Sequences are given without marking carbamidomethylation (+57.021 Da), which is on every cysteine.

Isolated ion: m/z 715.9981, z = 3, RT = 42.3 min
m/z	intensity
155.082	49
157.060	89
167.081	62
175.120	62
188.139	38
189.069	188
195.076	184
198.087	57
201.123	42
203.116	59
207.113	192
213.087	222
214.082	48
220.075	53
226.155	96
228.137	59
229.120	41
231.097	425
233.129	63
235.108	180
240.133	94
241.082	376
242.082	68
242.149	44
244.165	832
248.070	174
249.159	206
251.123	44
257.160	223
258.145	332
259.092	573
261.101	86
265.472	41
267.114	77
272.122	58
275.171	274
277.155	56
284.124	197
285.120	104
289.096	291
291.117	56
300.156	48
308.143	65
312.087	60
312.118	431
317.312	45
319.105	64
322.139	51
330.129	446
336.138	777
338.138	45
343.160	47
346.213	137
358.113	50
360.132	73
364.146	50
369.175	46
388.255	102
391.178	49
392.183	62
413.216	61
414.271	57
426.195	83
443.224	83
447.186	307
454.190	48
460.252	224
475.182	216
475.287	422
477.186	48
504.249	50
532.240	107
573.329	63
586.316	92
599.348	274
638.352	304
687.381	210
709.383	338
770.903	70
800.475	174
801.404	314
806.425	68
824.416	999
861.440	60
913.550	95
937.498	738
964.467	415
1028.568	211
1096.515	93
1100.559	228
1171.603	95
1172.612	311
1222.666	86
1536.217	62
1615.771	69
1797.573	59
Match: AGCSCAGPYGHDLLNLNAQK (prob. 0.90)
Chemical formula: C89H140N28O30S2
Calculated mass: 2144.9732 Da
Cleavages seen: 10 of 19
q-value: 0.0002
Neutral mass: 2144.972 Da
Order not shown by the fragments: A1-C3, S4-Y9, G10-H11, Q19-K20
Annotation:
y2 275.17
y3 346.21
y4 460.25
y5 573.33
y6 687.38
y7 800.48
y8 913.55
y9 1028.57
y11 1222.67
b3 289.10
y2-18 257.16
y2-17 258.15
y4-17 443.22
b4-18 358.11
a3 261.10
Likely interfering peptide: EEAYIDAYSLQK (2+, m/z 715.35): b2 259.09, b3 330.13, y3 388.26, y4 475.29, y5 638.35, y7 824.42, y8 937.50, y9 1100.56, y10 1171.60

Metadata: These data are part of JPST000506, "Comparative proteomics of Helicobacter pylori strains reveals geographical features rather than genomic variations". The sample: organism: Helicobacter pylori. Digestion was done with trypsin.